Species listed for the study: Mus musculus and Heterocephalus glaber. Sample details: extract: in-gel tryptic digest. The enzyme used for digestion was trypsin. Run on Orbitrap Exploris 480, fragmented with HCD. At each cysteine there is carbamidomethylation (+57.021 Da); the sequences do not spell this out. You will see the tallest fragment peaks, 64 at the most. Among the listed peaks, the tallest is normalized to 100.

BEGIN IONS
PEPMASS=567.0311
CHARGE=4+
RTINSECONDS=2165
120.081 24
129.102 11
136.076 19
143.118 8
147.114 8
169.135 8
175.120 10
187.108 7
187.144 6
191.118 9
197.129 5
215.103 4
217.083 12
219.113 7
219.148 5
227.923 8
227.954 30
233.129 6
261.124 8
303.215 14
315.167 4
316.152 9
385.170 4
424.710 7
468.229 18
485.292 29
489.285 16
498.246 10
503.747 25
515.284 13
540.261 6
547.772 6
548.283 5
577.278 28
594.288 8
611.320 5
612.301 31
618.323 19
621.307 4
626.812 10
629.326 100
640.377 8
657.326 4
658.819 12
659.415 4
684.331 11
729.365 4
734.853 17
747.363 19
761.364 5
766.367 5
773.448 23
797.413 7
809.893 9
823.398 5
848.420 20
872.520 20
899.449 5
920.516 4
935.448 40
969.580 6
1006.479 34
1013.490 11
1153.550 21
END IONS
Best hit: KGSLENPATDVFASTEEGEKR (99%)
Modifications: none
Elemental formula: C95H153N27O37
Theoretical neutral mass: 2264.0921 Da
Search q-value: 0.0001
Source protein: 26S proteasome non-ATPase regulatory subunit 12 (PSMD12, G5BVE2)
Protein positions: 330-350
Species: Heterocephalus glaber
Observed mass: 2264.095 Da
Order taken from the database: K1-E5, P7-A8, G18-E19
Fragment annotation:
120.081,imm. F
175.120,y1
187.108,int DV-CO
191.118,int FA-CO
215.103,int DV
217.083,int TD
219.113,int FA
303.215,y2
315.167,b6++
316.152,int TDV
385.170,int PATD
424.710,y7++
468.229,y8++
489.285,y4
503.747,y9++
515.284,b5
547.772,b11-H2O++
577.278,y10++
611.320,b6-H2O
612.301,b6-NH3
618.323,y5
621.307,b12-H2O++
626.812,y11++
629.326,b6
657.326,b13-NH3++
684.331,y12++
729.365,y6-H2O
734.853,y13++
747.363,y6
761.364,y14-H2O++
797.413,b8
809.893,y15-H2O++
848.420,y7
935.448,y8
1006.479,y9
1013.490,b10
1153.550,y10